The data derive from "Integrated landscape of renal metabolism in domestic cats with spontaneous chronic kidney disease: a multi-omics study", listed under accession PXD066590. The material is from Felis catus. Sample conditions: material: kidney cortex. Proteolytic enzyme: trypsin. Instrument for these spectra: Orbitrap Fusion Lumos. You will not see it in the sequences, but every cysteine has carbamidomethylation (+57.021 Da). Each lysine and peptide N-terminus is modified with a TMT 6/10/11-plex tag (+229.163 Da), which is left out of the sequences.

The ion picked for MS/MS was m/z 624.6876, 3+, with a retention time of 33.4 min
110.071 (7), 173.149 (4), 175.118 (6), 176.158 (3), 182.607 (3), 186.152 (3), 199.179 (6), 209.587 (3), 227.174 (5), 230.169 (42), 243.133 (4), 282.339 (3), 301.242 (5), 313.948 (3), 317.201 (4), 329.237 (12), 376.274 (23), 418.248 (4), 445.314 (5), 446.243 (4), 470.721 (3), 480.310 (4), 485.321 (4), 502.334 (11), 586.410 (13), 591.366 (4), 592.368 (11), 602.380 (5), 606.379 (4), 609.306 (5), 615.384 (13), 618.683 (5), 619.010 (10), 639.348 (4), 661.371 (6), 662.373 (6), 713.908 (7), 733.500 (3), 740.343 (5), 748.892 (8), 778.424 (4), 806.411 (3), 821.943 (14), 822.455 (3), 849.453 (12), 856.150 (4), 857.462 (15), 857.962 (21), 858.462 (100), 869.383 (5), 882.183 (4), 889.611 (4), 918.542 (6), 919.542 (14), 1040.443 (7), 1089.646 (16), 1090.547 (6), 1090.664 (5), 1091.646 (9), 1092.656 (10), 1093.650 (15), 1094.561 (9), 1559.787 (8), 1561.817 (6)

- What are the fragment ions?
  230.169 whole tag, 317.201 b(1), 376.274 y(1), 418.248 a(2), 445.314 y(4)++, 446.243 b(2), 502.334 y(5)++, 609.306 b(3), 618.683 p-H2O+++, 619.010 p-NH3+++, 713.908 y(8)++, 740.343 b(4), 748.892 b(9)++, 778.424 y(9)++, 869.383 b(5), 889.611 y(4), 1040.443 b(7)

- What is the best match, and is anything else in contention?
  SEYMENGVKK
Reliability: 0.99
Also possible: none

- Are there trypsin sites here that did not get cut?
  The sequence shows 1: after K9.

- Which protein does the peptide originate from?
  Aminopeptidase N (ANPEP, P79171), residues 195 to 204.

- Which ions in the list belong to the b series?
  b1, b2, b3, b4, b5, b7 and b9.